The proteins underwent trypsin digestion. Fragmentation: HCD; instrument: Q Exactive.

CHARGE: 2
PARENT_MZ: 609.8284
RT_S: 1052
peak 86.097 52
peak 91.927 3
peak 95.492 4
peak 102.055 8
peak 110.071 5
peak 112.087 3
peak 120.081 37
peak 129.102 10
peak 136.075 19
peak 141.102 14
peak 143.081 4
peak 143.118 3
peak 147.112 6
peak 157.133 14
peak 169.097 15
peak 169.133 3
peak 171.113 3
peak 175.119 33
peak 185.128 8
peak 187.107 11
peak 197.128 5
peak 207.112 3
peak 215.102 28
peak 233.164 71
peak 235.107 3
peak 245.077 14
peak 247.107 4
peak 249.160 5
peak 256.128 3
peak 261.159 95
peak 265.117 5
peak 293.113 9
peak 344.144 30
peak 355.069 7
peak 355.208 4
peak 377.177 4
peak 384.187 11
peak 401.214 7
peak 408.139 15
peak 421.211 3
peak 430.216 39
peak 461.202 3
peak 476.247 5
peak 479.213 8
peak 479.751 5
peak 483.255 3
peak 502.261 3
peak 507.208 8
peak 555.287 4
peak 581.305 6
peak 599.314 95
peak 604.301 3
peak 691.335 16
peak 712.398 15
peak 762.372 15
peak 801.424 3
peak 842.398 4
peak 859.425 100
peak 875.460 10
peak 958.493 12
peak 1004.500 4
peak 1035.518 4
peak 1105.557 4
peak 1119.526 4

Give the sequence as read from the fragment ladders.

The 2+ precursor at m/z 609.8284 corresponds to a neutral mass of 1217.642 Da.

From the C-terminus, the y series, with water plus one proton (19.018) as its origin:
y1 175.119: +156.101 = R
y3 377.177: +202.058 = a mass that would fit A + M, or D + S
y4 476.247: +99.070 = V
y5 604.301: +128.054 = Q
y6 691.335: +87.034 = S
y7 762.372: +71.037 = A
y8 859.425: +97.053 = P
y9 958.493: +99.068 = V
y10 1105.557: +147.064 = F
From the last y ion to the intact peptide (MH+): 113.09 = L/I

So far the sequence reads LFVPASQV(202.058 Da)R, with masses in place of the unread parts. I and L are not distinguished.

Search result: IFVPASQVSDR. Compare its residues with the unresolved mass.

SD accounts for the 202.058 gap (calc. 202.059).
The peptide's calculated mass is 1217.640 Da.

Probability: 99%
Peak assignments:
859.43  y8
261.16  b2
233.16  a2
86.10  immonium L/I
430.22  y8++
120.08  immonium F
175.12  y1
691.34  y6
169.10  int(PA)
762.37  y7
141.10  int(PA-CO)
958.49  y9
384.19  int(PASQ)
187.11  int(VS)
476.25  y4
479.75  y9++
197.13  int(VP)
377.18  y3
842.40  y8-NH3
1105.56  y10
421.21  y8-H2O++
112.09  immonium R-NH3
604.30  y5
169.13  int(VP-CO)
483.26  int(PASQV)
256.13  int(PAS)